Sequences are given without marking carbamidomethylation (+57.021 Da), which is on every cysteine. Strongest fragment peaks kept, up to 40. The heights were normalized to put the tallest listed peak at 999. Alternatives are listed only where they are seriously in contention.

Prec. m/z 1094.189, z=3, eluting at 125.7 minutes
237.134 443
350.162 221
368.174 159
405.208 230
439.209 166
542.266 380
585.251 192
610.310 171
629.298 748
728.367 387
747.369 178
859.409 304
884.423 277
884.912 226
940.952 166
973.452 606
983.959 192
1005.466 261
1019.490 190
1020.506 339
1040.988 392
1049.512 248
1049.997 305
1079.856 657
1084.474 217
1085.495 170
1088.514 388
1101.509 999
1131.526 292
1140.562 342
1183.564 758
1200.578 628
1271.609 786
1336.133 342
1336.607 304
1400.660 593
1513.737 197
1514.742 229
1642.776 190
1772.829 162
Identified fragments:
405.208,y3
542.266,y4
629.298,y5
728.367,y6
859.409,y7
973.452,y8
1101.509,y9
1200.578,y10
1271.609,y11
1400.660,y12
1513.737,y13
1642.776,y14
1049.512,y18²⁺
1336.133,y23²⁺
610.310,b5
747.369,b6
1020.506,b9
1183.564,b10
884.423,b15²⁺
940.952,b16²⁺
1005.466,b17²⁺
1040.988,b18²⁺
1084.474,y9-NH3
1088.514,precursor-NH3³⁺
585.251,PTQEE internal
1514.742,y13 13C
Possible peptides: {"(+43.01)-HVMAKHSSVYPTQEELEAVQNMVSHTER": "low, 55%", "HVMAK(+43.01)HSSVYPTQEELEAVQNMVSHTER": "low, 40%"}
From protein: Interleukin enhancer-binding factor 3 (ILF3, Q12906); Protein positions: 13-40; Organism: Homo sapiens

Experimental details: This sample is of Homo sapiens origin. Sample details: strain: LoVo. The proteins had been digested by trypsin. Method used for fragmentation: HCD.